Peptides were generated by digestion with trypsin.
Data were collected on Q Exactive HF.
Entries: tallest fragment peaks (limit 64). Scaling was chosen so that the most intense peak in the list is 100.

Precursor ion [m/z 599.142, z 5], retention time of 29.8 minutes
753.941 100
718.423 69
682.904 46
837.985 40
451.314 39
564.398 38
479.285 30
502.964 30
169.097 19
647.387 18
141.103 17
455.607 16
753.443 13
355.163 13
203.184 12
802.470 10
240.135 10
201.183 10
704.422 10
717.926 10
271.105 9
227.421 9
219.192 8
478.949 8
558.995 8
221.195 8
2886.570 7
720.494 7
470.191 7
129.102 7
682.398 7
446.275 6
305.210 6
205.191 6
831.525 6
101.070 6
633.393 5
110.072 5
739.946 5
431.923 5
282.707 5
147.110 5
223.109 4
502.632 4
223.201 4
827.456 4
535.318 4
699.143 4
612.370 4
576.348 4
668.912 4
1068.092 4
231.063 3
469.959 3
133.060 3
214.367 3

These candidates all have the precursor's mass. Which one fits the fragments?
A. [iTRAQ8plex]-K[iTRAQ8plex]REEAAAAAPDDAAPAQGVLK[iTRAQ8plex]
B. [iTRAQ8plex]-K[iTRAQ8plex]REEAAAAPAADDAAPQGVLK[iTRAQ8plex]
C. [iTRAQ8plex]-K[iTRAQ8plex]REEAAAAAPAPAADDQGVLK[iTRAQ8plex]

Choose C, [iTRAQ8plex]-K[iTRAQ8plex]REEAAAAAPAPAADDQGVLK[iTRAQ8plex].

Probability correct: 99%
Identified fragments: 753.94 [b9++]; 718.42 [b8++]; 682.90 [b7++]; 837.99 [b11++]; 451.31 [y1]; 564.40 [y2]; 479.29 [b8+++]; 502.96 [b9+++]; 169.10 [AP internal]; 647.39 [b6++]; 455.61 [b7+++]; 802.47 [b10++]; 240.14 [AAP internal]; 559.00 [b11+++]; 720.49 [y4]; 305.21 [intact tag]; 831.53 [y5-NH3]; 101.07 [Imm-Q]; 431.92 [b6+++]; 282.71 [y2++]; 535.32 [b10+++]; 576.35 [b4++]